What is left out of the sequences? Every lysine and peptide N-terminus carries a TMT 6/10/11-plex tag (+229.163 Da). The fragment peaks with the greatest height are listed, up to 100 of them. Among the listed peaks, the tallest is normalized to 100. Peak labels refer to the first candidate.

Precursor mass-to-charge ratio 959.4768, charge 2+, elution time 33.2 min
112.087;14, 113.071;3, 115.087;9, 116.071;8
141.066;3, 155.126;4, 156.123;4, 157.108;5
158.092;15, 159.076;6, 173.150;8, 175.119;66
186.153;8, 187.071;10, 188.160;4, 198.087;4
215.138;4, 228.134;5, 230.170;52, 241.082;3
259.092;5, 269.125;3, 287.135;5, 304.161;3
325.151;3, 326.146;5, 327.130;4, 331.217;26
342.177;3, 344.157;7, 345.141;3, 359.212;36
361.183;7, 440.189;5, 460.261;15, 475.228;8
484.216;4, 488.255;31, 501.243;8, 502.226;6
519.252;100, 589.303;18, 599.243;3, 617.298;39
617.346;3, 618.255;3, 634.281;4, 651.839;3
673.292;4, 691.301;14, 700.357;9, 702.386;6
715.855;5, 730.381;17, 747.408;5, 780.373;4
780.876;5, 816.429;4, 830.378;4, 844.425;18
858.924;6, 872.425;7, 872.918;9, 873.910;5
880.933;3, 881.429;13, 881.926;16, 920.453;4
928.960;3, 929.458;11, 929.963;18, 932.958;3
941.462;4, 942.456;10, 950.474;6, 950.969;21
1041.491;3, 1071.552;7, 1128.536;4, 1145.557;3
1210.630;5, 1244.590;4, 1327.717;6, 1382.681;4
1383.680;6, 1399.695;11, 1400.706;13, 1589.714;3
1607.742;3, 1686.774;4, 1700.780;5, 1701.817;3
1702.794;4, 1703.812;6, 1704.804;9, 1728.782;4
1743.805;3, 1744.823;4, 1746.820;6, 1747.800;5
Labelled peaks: {"175.119": "y1", "304.161": "y2", "361.183": "y3", "519.252": "y5", "634.281": "y6", "691.301": "y7", "715.855": "y13++", "780.373": "y14++", "359.212": "b1", "488.255": "b2", "617.298": "b3", "730.381": "b4", "844.425": "b5", "1071.552": "b7", "1399.695": "b10", "700.357": "b10++", "872.425": "b14++", "157.108": "y1-H2O", "158.092": "y1-NH3", "287.135": "y2-NH3", "344.157": "y3-NH3", "501.243": "y5-H2O", "502.226": "y5-NH3", "673.292": "y7-H2O", "830.378": "y8-NH3", "1210.630": "b8-NH3", "1382.681": "b10-NH3", "331.217": "a1", "460.261": "a2", "589.303": "a3", "702.386": "a4", "816.429": "a5", "950.474": "precursor-H2O++", "950.969": "precursor-NH3++", "141.066": "int GT-H2O", "159.076": "int GT", "187.071": "int GE", "228.134": "int LN", "241.082": "int EE-H2O", "259.092": "int EE", "342.177": "int LNN", "345.141": "int GTGE", "112.087": "immonium R-NH3", "230.170": "cleaved tag", "780.876": "y14++ M+1", "1383.680": "b10-NH3 M+1", "1400.706": "b10 M+1"}
Sequences that fit:
1. EEELNNLRGDGTGER | almost certain
PTMs: only the fixed ones
Chemical formula: C74[13C]4H129N24[15N]O31
Calculated mass: 1916.9391 Da
Bond coverage: 12 of 14
Precursor neutral mass: 1916.939 Da
Order not shown by the fragments: N6-L7, G11-T12

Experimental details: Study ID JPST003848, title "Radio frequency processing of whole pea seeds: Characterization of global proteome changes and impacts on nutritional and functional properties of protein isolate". The sample was prepared from Lathyrus oleraceus subsp. oleraceus. Experimental condition: material: seed protein isolate. Enzyme: trypsin. For these measurements the instrument was Q Exactive and fragmentation was done by HCD.